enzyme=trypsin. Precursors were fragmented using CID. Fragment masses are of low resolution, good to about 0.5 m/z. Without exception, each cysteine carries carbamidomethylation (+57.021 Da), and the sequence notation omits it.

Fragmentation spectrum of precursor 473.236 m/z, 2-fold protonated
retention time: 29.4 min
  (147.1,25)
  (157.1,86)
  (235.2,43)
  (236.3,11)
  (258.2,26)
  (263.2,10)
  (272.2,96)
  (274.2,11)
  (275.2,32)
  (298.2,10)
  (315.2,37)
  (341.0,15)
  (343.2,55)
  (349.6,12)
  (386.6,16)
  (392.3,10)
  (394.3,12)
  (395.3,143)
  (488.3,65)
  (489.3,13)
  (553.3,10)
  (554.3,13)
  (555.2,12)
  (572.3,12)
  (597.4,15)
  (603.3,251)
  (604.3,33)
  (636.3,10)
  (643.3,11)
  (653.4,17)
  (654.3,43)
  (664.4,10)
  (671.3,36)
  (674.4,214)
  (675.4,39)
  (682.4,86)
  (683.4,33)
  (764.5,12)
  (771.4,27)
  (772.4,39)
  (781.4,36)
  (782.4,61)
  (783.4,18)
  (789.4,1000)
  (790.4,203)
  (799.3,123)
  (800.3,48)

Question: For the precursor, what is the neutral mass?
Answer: Computed: 944.457 Da. Method: (m/z − 1.00728) × 2.

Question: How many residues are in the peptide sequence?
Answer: The peptide is 9 residues long.

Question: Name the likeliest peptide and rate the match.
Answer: GVDADNVQK
Probability: 0.99

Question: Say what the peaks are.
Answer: 147.1 y1, 157.1 b2, 258.2 y2-NH3, 272.2 b3, 275.2 y2, 315.2 a4, 343.2 b4, 395.3 y7 2+, 488.3 y4, 489.3 y4 M+1, 603.3 y5, 604.3 y5 M+1, 654.3 b7-NH3, 671.3 b7, 674.4 y6, 675.4 y6 M+1, 772.4 y7-NH3, 781.4 b8-H2O, 782.4 b8-NH3, 783.4 b8-NH3 M+1, 789.4 y7, 790.4 y7 M+1, 799.3 b8, 800.3 b8 M+1